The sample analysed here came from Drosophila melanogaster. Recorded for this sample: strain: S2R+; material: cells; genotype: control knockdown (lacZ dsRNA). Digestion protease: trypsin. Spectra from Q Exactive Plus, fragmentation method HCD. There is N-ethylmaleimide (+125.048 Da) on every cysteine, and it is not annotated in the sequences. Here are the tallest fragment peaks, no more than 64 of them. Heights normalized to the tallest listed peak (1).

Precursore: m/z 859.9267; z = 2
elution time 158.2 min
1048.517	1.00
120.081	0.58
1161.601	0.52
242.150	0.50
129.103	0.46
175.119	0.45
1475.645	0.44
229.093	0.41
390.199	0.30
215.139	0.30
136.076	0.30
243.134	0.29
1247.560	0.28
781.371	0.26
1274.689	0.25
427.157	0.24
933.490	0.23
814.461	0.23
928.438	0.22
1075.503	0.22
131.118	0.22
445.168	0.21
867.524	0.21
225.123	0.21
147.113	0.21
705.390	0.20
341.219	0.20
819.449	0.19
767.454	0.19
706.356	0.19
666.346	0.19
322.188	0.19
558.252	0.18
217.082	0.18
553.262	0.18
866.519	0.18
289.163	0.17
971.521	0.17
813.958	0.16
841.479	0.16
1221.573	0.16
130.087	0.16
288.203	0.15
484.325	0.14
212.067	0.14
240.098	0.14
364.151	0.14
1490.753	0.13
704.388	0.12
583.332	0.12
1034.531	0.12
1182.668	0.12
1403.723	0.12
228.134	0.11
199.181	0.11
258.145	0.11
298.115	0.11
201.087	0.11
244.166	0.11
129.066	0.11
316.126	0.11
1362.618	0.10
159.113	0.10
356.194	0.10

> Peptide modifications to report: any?
Reportable modification: yes; deamidation on N7.

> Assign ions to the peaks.
y1 = 175.119, y2 = 289.163, y6 = 706.356, y7 = 819.449, y8 = 933.490, y9 = 1048.517, y10 = 1161.601, y11 = 1274.689, y12 = 1403.723, y13 = 1490.753, b2 = 229.093, b3 = 316.126, b4 = 445.168, b5 = 558.252, b2-NH3 = 212.067, b3-H2O = 298.115, b4-H2O = 427.157, imm F = 120.081

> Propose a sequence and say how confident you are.
NNSELLN(+0.98)NLGNFVNR
Reliability: probable
Other contenders: none found

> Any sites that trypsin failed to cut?
Missed sites: 0.